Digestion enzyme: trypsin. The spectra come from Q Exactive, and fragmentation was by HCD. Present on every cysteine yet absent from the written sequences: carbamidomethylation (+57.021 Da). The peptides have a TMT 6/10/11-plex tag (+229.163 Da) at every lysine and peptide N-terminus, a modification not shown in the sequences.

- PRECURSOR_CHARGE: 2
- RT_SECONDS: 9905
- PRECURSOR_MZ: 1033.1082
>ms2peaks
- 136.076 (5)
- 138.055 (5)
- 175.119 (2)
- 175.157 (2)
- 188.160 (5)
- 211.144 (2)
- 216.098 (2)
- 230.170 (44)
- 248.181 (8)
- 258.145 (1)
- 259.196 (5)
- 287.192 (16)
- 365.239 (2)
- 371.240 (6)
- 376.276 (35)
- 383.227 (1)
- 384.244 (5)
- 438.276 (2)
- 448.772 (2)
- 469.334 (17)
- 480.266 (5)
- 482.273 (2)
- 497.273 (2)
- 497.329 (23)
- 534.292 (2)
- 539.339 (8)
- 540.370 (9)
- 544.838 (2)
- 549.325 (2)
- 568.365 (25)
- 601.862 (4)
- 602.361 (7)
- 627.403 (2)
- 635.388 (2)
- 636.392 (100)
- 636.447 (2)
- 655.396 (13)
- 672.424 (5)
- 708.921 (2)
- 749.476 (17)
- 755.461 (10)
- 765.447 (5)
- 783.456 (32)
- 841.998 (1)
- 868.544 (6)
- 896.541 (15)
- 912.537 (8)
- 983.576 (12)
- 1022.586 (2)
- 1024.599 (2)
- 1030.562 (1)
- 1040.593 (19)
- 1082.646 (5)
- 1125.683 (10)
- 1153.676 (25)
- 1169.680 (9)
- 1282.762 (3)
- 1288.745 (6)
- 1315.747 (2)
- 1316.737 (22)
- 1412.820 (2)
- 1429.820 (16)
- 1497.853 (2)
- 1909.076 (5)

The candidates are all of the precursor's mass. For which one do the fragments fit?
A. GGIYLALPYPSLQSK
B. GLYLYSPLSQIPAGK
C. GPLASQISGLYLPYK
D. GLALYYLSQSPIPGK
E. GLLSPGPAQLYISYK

C, GPLASQISGLYLPYK. Ion matches (b and y): 2 for A, 2 for B, 21 for C, 2 for D and 3 for E.

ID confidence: 99%
Annotation: {"imm Y": 136.076, "internal PL": 211.144, "internal SQ": 216.098, "whole tag": 230.170, "internal ISG": 258.145, "a(1)": 259.196, "b(1)": 287.192, "y(1)": 376.276, "b(2)": 384.244, "a(3)": 469.334, "internal PLASQ": 497.273, "b(3)": 497.329, "y(2)": 539.339, "a(4)": 540.370, "b(4)": 568.365, "a(5)": 627.403, "y(3)": 636.392, "b(5)": 655.396, "y(4)": 749.476, "a(6)": 755.461, "b(6)-H2O": 765.447, "b(6)": 783.456, "a(7)": 868.544, "b(7)": 896.541, "y(5)": 912.537, "b(8)": 983.576, "b(9)-H2O": 1022.586, "precursor-NH3++": 1024.599, "b(9)": 1040.593, "y(7)": 1082.646, "a(10)": 1125.683, "b(10)": 1153.676, "y(8)": 1169.680, "y(9)": 1282.762, "a(11)": 1288.745, "b(11)": 1316.737, "b(12)": 1429.820, "y(11)": 1497.853}